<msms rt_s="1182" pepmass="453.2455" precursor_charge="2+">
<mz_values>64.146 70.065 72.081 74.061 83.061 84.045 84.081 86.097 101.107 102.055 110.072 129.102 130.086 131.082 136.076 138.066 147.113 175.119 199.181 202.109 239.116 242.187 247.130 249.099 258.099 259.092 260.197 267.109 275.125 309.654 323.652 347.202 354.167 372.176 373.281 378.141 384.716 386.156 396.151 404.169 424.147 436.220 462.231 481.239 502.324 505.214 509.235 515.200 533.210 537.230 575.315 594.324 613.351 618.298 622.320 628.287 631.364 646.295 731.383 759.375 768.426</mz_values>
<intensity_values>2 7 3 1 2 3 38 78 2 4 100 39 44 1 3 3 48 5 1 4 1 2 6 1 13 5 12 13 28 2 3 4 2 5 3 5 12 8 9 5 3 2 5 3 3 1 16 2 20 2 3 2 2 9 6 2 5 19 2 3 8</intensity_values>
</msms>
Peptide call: HHEELLK, secure, 99%
Modifications: none | Monoisotopic mass: 904.4767 Da | Precursor mass error: -0.2 ppm | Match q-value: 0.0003 | Species: Saccharomyces cerevisiae | Order not fixed by the main ion series: none
Peak assignments: 84.045 = Imm-E-H2O, 84.081 = Imm-K-NH3, 86.097 = Imm-L/I, 101.107 = Imm-K, 102.055 = Imm-E, 110.072 = Imm-H, 129.102 = y(1)-H2O, 130.086 = y(1)-NH3, 147.113 = y(1), 242.187 = y(2)-H2O, 247.130 = a(2), 259.092 = EE internal, 260.197 = y(2), 267.109 = b(4)++, 275.125 = b(2), 323.652 = b(5)++, 354.167 = EEL-H2O internal, 372.176 = EEL internal, 373.281 = y(3), 378.141 = HEE-H2O internal, 384.716 = y(6)++, 386.156 = b(3)-H2O, 396.151 = HEE internal, 404.169 = b(3), 502.324 = y(4), 505.214 = a(4), 509.235 = HEEL internal, 515.200 = b(4)-H2O, 533.210 = b(4), 613.351 = y(5)-H2O, 618.298 = a(5), 628.287 = b(5)-H2O, 631.364 = y(5), 646.295 = b(5), 731.383 = a(6), 759.375 = b(6), 768.426 = y(6)

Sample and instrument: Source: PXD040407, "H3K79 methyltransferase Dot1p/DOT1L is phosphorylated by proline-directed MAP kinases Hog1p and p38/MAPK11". Species sampled: Saccharomyces cerevisiae. Protein digestion was performed with trypsin. For these measurements the instrument was Q Exactive HF.